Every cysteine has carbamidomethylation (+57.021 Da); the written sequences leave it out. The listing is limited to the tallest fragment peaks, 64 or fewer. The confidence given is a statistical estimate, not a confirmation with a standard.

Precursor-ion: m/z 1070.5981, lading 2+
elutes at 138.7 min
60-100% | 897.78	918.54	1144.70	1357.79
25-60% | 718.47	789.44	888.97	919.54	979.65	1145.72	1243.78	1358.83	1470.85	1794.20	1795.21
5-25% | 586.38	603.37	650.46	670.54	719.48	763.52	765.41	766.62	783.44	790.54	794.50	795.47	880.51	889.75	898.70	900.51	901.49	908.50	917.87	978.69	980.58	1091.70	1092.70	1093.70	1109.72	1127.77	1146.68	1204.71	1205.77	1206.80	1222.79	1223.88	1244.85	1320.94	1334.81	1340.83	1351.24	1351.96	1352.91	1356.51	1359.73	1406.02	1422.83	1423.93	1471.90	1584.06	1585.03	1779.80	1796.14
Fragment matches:
ion	m/z
y5	603.37
y6 +D	718.47
y7 +A	789.44
y8 +E	918.54
y10 +LL	1144.70
y11 +V	1243.78
y12 +N	1357.79
y13 +I	1470.85
y14 +L	1584.06
y16 +PI	1794.20
y16++	897.78
b6	670.54
b7 +I	783.44
b10 +NVL	1109.72
b11 +L	1222.79
b12 +E	1351.96
b13 +A	1422.83
y5-NH3	586.38
y8-H2O	900.51
y8-NH3	901.49
y12-NH3	1340.83
b8-NH3	880.51
b9-H2O	978.69
b9-NH3	979.65
b10-H2O	1091.70
b10-NH3	1092.70
b11-H2O	1204.71
b11-NH3	1205.77
b12-NH3	1334.81
b13-NH3	1406.02
y6 13C	719.48
y7 13C	790.54
y8 13C	919.54
b9-NH3 13C	980.58
b10-NH3 13C	1093.70
y10 13C	1145.72
b11-NH3 13C	1206.80
y11 13C	1244.85
b12 13C	1352.91
y12 13C	1358.83
b13 13C	1423.93
y13 13C	1471.90
y14 13C	1585.03
y16 13C	1795.21
Peptide call: NTMPILINVLLEADQNTLK (good, 90%)
Modifications: none
Elemental formula: C94H162N24O30S
Monoisotopic mass: 2139.1609 Da
Precursor error: +9.7 ppm
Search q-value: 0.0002

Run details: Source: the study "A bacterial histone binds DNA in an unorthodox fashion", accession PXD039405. The sample: organism: Bdellovibrio bacteriovorus; material: cells; extract: sucrose gradient top fraction (soluble cytosolic proteins); method: LTQ Orbitrap Velos, CID, 120 min stepped gradient. The protease here was trypsin. The fragmentation method was CID. MS2 resolution: low (0.5 m/z tolerance).